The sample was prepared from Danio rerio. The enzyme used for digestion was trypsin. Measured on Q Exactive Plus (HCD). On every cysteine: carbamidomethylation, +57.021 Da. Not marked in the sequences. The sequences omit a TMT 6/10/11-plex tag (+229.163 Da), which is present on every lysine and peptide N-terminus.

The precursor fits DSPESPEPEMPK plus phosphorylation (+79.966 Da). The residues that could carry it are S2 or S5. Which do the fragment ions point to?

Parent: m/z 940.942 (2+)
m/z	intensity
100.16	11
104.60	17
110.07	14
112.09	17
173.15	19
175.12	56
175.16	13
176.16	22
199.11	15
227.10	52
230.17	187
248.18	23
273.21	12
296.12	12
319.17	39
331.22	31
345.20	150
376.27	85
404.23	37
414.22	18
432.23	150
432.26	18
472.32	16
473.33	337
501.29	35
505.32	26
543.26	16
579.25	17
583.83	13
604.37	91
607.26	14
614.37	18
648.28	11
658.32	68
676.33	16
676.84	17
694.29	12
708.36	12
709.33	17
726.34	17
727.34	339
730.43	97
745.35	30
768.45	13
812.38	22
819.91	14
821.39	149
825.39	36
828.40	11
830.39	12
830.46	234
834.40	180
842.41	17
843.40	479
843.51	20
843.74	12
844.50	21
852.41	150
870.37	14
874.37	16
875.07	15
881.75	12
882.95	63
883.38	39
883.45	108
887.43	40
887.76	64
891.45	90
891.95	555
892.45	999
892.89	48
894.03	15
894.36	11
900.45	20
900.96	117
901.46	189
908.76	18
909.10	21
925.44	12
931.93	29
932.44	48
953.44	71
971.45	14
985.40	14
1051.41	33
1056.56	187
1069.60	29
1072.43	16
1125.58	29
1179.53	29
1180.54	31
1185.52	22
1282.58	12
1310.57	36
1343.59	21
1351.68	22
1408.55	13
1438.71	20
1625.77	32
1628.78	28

The observation of b2+ at 432.23 and b4+ at 658.32 is consistent with S5 and inconsistent with S2. The modification resides on S5; written in full, DSPES[+79.9663]PEPEMPK.

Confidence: almost certain
Ion assignments: [(230.17, "whole tag"), (345.20, "b1+"), (376.27, "y1+"), (404.23, "a2+"), (414.22, "b2-H2O+"), (432.23, "b2+"), (473.33, "y2+"), (501.29, "a3+"), (604.37, "y3+"), (658.32, "b4+"), (676.33, "y10-H3PO4++"), (727.34, "b5-H3PO4+"), (830.46, "y5+"), (891.95, "precursor-H3PO4++"), (892.45, "precursor-H3PO4++ iso1"), (931.93, "precursor-H2O++"), (932.44, "precursor-H2O++ iso1"), (953.44, "b7-H3PO4+"), (1051.41, "b7+"), (1056.56, "y7+"), (1125.58, "y8-H3PO4+"), (1179.53, "b9-H3PO4+"), (1180.54, "b9-H3PO4+ iso1"), (1310.57, "b10-H3PO4+"), (1351.68, "y10-H3PO4+"), (1408.55, "b10+"), (1438.71, "y11-H3PO4+")]